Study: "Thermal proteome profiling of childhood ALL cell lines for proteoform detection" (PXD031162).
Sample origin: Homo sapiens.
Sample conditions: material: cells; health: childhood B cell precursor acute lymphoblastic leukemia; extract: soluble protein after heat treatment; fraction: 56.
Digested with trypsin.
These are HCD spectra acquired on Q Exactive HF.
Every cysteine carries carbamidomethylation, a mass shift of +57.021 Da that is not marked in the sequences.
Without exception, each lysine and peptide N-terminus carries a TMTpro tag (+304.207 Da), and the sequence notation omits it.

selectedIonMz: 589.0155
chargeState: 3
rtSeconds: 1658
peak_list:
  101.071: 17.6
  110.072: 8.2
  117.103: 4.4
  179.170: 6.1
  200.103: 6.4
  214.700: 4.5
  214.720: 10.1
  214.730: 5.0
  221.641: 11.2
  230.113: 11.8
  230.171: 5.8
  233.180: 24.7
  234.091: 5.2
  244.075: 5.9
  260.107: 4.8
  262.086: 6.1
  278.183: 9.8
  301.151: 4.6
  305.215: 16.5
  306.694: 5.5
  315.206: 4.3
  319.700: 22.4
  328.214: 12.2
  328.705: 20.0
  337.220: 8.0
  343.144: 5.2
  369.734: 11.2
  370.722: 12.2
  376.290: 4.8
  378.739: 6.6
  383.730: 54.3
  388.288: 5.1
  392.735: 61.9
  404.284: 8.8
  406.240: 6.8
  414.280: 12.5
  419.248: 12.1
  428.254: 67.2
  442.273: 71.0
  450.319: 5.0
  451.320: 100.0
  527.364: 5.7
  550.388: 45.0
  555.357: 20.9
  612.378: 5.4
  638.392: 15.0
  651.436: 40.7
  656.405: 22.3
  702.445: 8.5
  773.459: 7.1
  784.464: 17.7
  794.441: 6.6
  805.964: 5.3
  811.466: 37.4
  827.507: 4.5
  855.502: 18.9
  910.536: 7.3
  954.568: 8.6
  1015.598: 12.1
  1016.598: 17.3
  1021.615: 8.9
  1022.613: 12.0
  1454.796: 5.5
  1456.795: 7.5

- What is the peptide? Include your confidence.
  1) HLTQAVCTVK [99%]

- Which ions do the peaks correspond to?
  - 451.320: y1
- 442.273: b1
- 428.254: b5++
- 392.735: b4++
- 383.730: b4-H2O++
- 550.388: y2
- 651.436: y3
- 811.466: y4
- 319.700: b3-H2O++
- 656.405: b3
- 555.357: b2
- 328.705: b3++
- 855.502: b5
- 784.464: b4
- 101.071: imm. Q
- 305.215: cleaved tag
- 638.392: b3-H2O
- 414.280: a1
- 419.248: b5-H2O++
- 230.113: internal TQ
- 221.641: b1++
- 278.183: b2++
- 954.568: b6
- 110.072: imm. H
- 910.536: y5
- 406.240: y4++
- 794.441: y4-NH3
- 200.103: internal QA
- 262.086: internal CT
- 244.075: internal CT-H2O
- 527.364: a2
- 234.091: internal CT-CO
- 260.107: internal VC
- 301.151: internal TQA
- 827.507: a5

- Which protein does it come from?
  Oxysterol-binding protein-related protein 1 (OSBPL1A, Q9BXW6), residues 283 to 292.

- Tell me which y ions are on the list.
  y1, y2, y3, y4 and y5.